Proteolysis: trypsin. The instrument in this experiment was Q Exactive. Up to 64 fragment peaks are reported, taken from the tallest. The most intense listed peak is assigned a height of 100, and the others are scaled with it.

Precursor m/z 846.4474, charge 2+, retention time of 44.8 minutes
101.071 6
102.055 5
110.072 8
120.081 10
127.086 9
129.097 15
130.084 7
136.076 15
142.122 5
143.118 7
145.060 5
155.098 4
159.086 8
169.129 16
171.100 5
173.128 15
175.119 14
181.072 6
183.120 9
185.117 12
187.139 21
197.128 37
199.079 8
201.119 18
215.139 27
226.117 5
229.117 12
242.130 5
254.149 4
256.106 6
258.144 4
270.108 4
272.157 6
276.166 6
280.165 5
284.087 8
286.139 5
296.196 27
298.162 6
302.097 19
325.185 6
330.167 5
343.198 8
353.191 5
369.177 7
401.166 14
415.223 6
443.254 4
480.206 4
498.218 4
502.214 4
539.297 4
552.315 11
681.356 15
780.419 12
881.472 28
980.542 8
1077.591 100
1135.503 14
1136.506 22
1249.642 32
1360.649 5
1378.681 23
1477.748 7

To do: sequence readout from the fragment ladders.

Given a precursor m/z of 846.4474 and a charge of 2+, the neutral mass equals 1690.880 Da.

y ions, from the C-terminus, starting at water plus a proton (19.018):
y1 175.119: +156.101 = R
y2 276.166: +101.047 = T
y4 552.315: +276.149 = a gap that could be L/I + Y
y5 681.356: +129.041 = E
y6 780.419: +99.063 = V
y7 881.472: +101.053 = T
y8 980.542: +99.070 = V
y9 1077.591: +97.049 = P
y10 1249.642: +172.051 = D(+57.02)
y11 1378.681: +129.039 = E
y12 1477.748: +99.067 = V
What is left from the last y ion to MH+: 214.14 = a gap that could be L/I + T

b ions, from the N-terminus, starting at a proton (1.007):
b2 215.139: +214.132 = a gap that could be L/I + T
b4 443.254: +228.115 = a gap that could be D + L/I, or E + V

From these steps alone: [214.132 Da]VED[+57.0215]PVTVE[276.149 Da]TR.

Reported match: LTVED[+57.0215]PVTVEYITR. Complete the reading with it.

214.132 = LT (calculated 214.132)
276.149 = YI (calculated 276.147)
Its calculated mass is 1690.878 Da, and the precursor gives 1690.880.

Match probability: 90%
What each peak is:
175.119  y1
276.166  y2
552.315  y4
681.356  y5
780.419  y6
881.472  y7
980.542  y8
1077.591  y9
539.297  y9^2
1249.642  y10
1378.681  y11
1477.748  y12
215.139  b2
443.254  b4
197.128  b2-H2O
296.196  b3-H2O
229.117  int(VE)
270.108  int(D[+57.0215]P)
284.087  int(ED[+57.0215]-H2O)
302.097  int(ED[+57.0215])
330.167  int(TVE)
369.177  int(D[+57.0215]PV)
401.166  int(VED[+57.0215])
498.218  int(VED[+57.0215]P)
502.214  int(TVED[+57.0215])
102.055  imm. E
136.076  imm. Y